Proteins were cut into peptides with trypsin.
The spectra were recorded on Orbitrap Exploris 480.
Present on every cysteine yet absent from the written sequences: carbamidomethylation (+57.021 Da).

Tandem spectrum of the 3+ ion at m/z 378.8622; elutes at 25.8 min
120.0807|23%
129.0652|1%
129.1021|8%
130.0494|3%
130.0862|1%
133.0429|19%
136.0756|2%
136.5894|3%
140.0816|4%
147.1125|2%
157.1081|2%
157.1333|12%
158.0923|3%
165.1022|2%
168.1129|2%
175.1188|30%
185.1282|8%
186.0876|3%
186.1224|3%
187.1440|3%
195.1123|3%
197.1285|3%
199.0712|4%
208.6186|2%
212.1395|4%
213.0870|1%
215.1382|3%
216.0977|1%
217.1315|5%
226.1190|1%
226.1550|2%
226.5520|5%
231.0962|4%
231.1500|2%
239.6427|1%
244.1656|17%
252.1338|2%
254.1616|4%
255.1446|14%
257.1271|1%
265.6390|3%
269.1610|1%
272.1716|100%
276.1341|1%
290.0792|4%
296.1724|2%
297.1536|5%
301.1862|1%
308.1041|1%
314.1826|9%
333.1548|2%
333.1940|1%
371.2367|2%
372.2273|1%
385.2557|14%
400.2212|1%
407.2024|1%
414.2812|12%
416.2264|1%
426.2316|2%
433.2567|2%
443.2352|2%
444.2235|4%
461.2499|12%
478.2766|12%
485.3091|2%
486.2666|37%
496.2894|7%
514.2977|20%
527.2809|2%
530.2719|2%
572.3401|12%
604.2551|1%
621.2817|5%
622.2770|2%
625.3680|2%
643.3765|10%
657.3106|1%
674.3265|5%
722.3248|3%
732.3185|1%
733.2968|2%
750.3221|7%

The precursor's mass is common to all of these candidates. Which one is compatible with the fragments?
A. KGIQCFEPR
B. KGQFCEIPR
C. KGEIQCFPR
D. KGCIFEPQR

B = KGQFCEIPR.

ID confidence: 0.99
Assigned peaks:
mz,ion
120.0807,imm(F)
133.0429,imm(C(cam))
136.5894,y2++
157.1081,y1-H2O
158.0923,y1-NH3
168.1129,b2-H2O
175.1188,y1
186.0876,int(GQ)
186.1224,b2
254.1616,y2-H2O
255.1446,y2-NH3
272.1716,y2
276.1341,int(QF)
290.0792,int(CE)
296.1724,b3-H2O
297.1536,b3-NH3
308.1041,int(FC)
314.1826,b3
333.1548,int(GQF)
385.2557,y3
433.2567,a4
443.2352,b4-H2O
444.2235,b4-NH3
461.2499,b4
496.2894,y4-H2O
514.2977,y4
604.2551,b5-NH3
621.2817,b5
674.3265,y5
722.3248,a6
732.3185,b6-H2O
733.2968,b6-NH3
750.3221,b6